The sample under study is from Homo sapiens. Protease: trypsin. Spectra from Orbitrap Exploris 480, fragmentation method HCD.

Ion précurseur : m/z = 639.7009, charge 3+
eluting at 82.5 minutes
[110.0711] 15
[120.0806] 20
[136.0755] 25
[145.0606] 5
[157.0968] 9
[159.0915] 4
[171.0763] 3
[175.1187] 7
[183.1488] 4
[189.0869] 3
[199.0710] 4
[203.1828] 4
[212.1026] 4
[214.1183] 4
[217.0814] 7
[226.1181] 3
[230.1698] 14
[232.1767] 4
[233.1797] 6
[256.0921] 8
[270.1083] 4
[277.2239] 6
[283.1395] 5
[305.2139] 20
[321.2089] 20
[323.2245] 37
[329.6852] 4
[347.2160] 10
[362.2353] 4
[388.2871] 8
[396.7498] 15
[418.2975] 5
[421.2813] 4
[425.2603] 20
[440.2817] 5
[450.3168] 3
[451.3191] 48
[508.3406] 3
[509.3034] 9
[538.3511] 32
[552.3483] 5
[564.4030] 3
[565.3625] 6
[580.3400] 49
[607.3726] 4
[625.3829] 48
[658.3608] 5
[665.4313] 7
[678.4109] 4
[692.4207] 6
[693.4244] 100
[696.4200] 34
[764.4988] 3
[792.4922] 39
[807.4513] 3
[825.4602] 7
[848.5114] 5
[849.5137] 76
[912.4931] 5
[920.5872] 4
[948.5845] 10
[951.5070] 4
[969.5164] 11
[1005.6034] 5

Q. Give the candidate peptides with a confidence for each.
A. (+304.21)-GFALVGVGSEASSK(+304.21)
P(correct): 99%

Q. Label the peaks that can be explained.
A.
mz,ion
120.08,immonium F
145.06,internal GS
157.10,internal VG
189.09,internal SE-CO
199.07,internal SE-H2O
214.12,internal GVG
217.08,internal SE
305.21,cleaved tag
362.24,b1
451.32,y1
509.30,b2
538.35,y2
552.35,a3
580.34,b3
607.37,y3-H2O
625.38,y3
665.43,a4
678.41,y4-H2O
693.42,b4
696.42,y4
764.50,a5
792.49,b5
807.45,y5-H2O
825.46,y5
849.51,b6
912.49,y6
920.59,a7
948.58,b7
951.51,y7-H2O
969.52,y7
1005.60,b8

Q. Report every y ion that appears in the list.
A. y1, y2, y3, y4, y5, y6 and y7.

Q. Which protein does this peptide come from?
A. Cleavage and polyadenylation specificity factor subunit 6 (CPSF6, Q16630), residues 125 to 138.